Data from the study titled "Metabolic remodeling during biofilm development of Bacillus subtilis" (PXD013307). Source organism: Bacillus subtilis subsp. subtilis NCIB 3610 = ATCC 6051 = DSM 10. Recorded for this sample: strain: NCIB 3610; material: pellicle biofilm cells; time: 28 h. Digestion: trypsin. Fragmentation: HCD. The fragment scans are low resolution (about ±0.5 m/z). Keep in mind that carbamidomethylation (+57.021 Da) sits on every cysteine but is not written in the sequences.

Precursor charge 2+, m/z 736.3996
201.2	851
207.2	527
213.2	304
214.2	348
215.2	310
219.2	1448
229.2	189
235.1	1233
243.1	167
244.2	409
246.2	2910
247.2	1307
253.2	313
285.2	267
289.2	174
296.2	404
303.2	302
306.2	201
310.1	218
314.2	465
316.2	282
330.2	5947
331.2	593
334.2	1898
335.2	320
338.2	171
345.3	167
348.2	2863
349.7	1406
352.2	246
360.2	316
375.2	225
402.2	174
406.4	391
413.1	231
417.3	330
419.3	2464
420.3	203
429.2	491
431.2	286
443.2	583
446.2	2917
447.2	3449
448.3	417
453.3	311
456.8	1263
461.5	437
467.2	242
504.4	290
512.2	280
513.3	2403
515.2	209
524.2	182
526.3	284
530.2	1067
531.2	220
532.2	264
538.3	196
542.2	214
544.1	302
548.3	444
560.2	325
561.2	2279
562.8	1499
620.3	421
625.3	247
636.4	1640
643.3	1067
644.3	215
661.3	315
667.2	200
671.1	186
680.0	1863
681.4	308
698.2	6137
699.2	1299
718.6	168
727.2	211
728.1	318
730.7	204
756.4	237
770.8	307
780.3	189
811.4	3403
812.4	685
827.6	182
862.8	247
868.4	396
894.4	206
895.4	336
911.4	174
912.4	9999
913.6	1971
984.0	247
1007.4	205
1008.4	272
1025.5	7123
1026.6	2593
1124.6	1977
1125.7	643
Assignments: y(2) (246.2), y(3) (375.2), y(4) (446.2), y(5) (561.2), y(6) (698.2), y(6)^2+ (349.7), y(7) (811.4), y(8) (912.4), y(8)^2+ (456.8), y(9) (1025.5), y(9)^2+ (513.3), y(10) (1124.6), y(10)^2+ (562.8), y(11)^2+ (636.4), y(12)^2+ (680.0), b(2) (201.2), b(3) (348.2), b(4) (447.2), b(5) (560.2), b(6) (661.3), b(8) (911.4), y(6)-17 (681.4), y(8)-17 (895.4), y(9)-18 (1007.4), b(3)-18 (330.2), b(5)-18 (542.2), b(6)-18 (643.3), b(7)-18 (756.4), a(4) (419.3), a(5) (532.2), b(4) isotope (448.3), b(6)-18 isotope (644.3), y(6) isotope (699.2), y(7) isotope (812.4), y(8) isotope (913.6), y(9) isotope (1026.6), y(10) isotope (1125.7)
Likeliest peptide: ISFVITIHDAEAR
Match confidence: secure
Mods: none
Formula: C66H106N18O20
Precursor mass error: +1.1 ppm
Matched intensity: 76%
Neutral mass: 1470.785 Da
Order taken from the database: A12-R13